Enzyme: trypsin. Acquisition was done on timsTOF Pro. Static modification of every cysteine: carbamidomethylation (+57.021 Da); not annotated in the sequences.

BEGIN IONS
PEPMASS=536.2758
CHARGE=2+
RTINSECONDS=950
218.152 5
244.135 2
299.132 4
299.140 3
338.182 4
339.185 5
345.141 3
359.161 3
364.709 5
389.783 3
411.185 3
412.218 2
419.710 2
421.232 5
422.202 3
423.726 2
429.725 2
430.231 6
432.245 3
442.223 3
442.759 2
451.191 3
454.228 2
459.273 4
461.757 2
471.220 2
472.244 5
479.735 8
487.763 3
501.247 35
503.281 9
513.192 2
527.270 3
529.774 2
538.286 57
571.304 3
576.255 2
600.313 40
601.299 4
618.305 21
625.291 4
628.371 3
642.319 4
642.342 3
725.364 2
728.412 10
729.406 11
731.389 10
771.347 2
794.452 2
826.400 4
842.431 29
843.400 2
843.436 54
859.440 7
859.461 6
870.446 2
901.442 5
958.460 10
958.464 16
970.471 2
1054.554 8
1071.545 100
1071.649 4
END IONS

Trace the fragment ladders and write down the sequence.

Precursor neutral mass is 1070.537 Da (m/z 536.2758, charge state 2+).

With water plus a proton (19.018) as the starting point, the y ladder from the C-terminus reads:
y2 338.182: +319.164 = a gap, perhaps R + Y
y3 501.247: +163.065 = Y
y4 600.313: +99.066 = V
y5 728.412: +128.099 = K
y6 843.436: +115.024 = D
y7 958.464: +115.028 = D
Subtracting the last y ion from MH+: 113.08 = L/I

From the N-terminus, the b series, with one proton (1.007) as its origin:
b? 472.244: +471.237 = a stretch that the mass alone does not identify
b? 571.304: +99.060 = V
Gap between the last b ion and the whole peptide (MH+, less water): 482.23 = a stretch that the mass alone does not identify

The steps fix LDDKVY<319.164>, where a mass stands for residues that they leave open. Each L may be isoleucine.

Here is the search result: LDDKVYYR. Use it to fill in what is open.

319.164 = YR (calculated 319.164)
Whole peptide: calculated 1070.540 Da, measured 1070.537.

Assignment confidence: 99%
Annotation: precursor (1071.545), y6 (843.436), y4 (600.313), y3 (501.247), y7 (958.464), y5 (728.412), y7^2 (479.735), y5^2 (364.709), b4 (472.244), y2 (338.182), y6-NH3 (826.400), precursor-H2O^2 (527.270), b5 (571.304), y7-NH3^2 (471.220), b4-H2O (454.228)